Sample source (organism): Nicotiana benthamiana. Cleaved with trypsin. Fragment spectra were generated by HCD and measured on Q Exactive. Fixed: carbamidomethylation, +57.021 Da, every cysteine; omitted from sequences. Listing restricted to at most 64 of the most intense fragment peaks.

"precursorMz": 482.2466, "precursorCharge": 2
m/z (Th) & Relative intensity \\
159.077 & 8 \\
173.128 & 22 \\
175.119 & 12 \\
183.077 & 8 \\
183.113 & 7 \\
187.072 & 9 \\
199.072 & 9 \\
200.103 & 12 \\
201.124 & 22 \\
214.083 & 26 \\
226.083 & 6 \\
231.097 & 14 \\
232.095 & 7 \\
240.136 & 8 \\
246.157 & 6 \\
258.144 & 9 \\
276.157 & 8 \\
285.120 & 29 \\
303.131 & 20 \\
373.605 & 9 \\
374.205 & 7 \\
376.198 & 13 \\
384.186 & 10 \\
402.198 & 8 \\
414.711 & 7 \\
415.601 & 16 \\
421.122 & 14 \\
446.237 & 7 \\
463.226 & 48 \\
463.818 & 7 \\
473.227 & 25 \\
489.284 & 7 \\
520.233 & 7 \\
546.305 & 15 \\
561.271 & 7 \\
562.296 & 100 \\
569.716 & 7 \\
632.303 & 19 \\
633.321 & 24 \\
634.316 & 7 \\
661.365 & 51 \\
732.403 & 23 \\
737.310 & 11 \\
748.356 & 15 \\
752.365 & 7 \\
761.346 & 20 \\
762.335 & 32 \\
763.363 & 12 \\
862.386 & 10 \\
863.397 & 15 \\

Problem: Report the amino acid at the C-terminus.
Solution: Arginine, i.e. R.

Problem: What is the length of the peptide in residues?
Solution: Length: 11 residues.

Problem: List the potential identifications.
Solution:
* SGSAVVSGGSR | 99%

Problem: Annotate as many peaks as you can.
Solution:
159.077	int. SA
175.119	y1
214.083	b3-H2O
232.095	b3
240.136	int. SAV-H2O
258.144	int. SAV
285.120	b4-H2O
303.131	b4
374.205	a5
376.198	y4
384.186	b5-H2O
402.198	b5
463.226	y5
562.296	y6
661.365	y7
732.403	y8

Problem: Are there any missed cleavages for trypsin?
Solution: None present.

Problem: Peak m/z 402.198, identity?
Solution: m/z 402.198: b5, the first 5 residues (SGSAV), charge 1+.